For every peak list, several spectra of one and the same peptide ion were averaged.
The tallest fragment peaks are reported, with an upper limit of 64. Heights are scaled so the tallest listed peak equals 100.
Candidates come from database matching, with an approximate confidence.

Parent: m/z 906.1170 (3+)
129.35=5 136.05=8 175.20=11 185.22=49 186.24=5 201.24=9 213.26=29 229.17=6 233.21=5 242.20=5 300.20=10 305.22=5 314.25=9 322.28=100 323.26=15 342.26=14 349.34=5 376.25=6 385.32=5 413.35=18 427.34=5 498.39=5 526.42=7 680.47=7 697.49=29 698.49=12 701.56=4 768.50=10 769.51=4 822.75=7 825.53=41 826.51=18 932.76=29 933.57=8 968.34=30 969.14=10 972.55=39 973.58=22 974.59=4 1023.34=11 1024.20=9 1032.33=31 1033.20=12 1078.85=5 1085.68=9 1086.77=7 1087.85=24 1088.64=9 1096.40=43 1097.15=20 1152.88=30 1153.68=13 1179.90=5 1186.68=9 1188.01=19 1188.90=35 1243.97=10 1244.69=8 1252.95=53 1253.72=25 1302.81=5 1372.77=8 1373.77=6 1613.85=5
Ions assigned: 175.20 [y1], 322.28 [y2], 697.49 [y5], 349.34 [y5²⁺], 768.50 [y6], 825.53 [y7], 972.55 [y8], 1085.68 [y9], 1186.68 [y10], 1372.77 [y12], 822.75 [y14²⁺], 932.76 [y16²⁺], 968.34 [y17²⁺], 1032.33 [y18²⁺], 1096.40 [y19²⁺], 1152.88 [y20²⁺], 1188.01 [y21²⁺], 1252.95 [y22²⁺], 213.26 [b2], 342.26 [b3], 413.35 [b4], 526.42 [b5], 427.34 [b8²⁺], 701.56 [b13²⁺], 305.22 [y2-NH3], 680.47 [y5-NH3], 1613.85 [b15-H2O], 185.22 [a2], 314.25 [a3], 498.39 [a5], 136.05 [Imm-Y], 698.49 [y5+i], 769.51 [y6+i], 826.51 [y7+i], 973.58 [y8+i], 1086.77 [y9+i], 1373.77 [y12+i]
Potential peptides: {"LVEALQQAGYRDGETLFGAPYDFR": 0.99}
Calculated mass: 2715.3293 Da
Bonds covered: 18 of 23

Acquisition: The origin of the sample is Zea mays. Fragmentation by HCD. Fragment tolerance: 0.5 m/z.